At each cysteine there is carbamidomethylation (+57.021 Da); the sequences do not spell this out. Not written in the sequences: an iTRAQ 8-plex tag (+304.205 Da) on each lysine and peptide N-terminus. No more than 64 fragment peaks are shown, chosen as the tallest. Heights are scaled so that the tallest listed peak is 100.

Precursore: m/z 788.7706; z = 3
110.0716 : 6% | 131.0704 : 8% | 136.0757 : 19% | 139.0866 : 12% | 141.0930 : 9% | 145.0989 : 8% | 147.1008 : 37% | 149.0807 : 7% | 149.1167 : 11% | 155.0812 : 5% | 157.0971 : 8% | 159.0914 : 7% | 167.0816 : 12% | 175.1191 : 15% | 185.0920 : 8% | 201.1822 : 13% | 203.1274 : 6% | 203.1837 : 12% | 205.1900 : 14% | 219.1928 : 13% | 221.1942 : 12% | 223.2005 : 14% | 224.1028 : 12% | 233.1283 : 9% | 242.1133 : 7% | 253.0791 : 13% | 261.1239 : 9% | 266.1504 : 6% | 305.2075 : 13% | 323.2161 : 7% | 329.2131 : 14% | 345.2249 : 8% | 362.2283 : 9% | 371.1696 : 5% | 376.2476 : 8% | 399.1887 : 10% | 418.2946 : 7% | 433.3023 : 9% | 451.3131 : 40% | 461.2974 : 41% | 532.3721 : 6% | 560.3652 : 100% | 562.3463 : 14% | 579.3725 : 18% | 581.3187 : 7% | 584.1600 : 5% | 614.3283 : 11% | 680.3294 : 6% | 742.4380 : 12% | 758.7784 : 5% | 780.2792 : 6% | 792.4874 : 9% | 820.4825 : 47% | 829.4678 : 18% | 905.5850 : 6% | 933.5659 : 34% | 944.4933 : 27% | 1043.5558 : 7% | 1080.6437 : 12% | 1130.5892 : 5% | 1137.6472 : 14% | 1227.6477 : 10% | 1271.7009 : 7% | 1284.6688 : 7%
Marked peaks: immonium Y = 136.0757, internal-GP = 155.0812, internal-PS-CO = 157.0971, internal-PS-H2O = 167.0816, internal-PS = 185.0920, internal-GPS-H2O = 224.1028, internal-PY-CO = 233.1283, internal-GPS = 242.1133, internal-PY = 261.1239, b1 = 362.2283, a2 = 433.3023, y1 = 451.3131, b2 = 461.2974, a3 = 532.3721, b3 = 560.3652, y2-NH3 = 562.3463, y2 = 579.3725, y8++ = 614.3283, y3 = 742.4380, a5 = 792.4874, b5 = 820.4825, y4 = 829.4678, b6 = 933.5659, y5 = 944.4933, y6 = 1043.5558, b7 = 1080.6437, y7 = 1130.5892, b8 = 1137.6472, y8 = 1227.6477, y9 = 1284.6688
Suggested sequence: GVVPYIFGPSVDSYQK
Reliability: very high
Molecular formula: C97[13C]14H170N24[15N]2O30 | Cleavages seen: 14 of 15 | Organism: Penaeus vannamei | Observed mass: 2363.290 Da | Peptide ends: one end was not made by the enzyme

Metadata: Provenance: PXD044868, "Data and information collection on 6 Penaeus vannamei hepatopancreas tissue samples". Sample from Penaeus vannamei. Conditions of this sample: material: hepatopancreas; treatment: white spot syndrome virus infection; time: 12 h post infection. Protease for the digest: trypsin. Source instrument: Q Exactive HF.